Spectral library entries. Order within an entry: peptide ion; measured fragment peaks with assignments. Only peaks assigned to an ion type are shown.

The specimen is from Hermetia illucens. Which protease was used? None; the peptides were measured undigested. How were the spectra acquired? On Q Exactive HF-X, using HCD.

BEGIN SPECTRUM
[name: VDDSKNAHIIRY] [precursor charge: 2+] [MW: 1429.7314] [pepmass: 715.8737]
| m/z | I(rel) | Annotation |
| :-: | :-: | :-: |
| 110.072 | 18 | imm H |
| 187.108 | 73 | a(2) |
| 198.124 | 10 | internal SK-H2O |
| 215.103 | 21 | b(2) |
| 216.135 | 24 | internal SK |
| 330.131 | 23 | b(3) |
| 338.183 | 34 | y(2) |
| 417.163 | 10 | b(4) |
| 451.269 | 36 | y(3) |
| 507.796 | 17 | y(8)²⁺ |
| 551.314 | 54 | y(9)²⁺ |
| 564.351 | 39 | y(4) |
| 608.827 | 42 | y(10)²⁺ |
| 625.338 | 16 | b(11)²⁺ |
| 659.301 | 10 | b(6) |
| 666.342 | 37 | y(11)²⁺ |
| 701.412 | 56 | y(5) |
| 707.368 | 20 | precursor-NH3²⁺ |
| 772.448 | 56 | y(6) |
| 867.398 | 12 | b(8) |
| 886.492 | 100 | y(7) |
| 980.483 | 11 | b(9) |
| 1014.584 | 17 | y(8) |
| 1101.618 | 10 | y(9) |
| 1216.647 | 9 | y(10) |
END SPECTRUM
Assignment confidence: very strong, 99%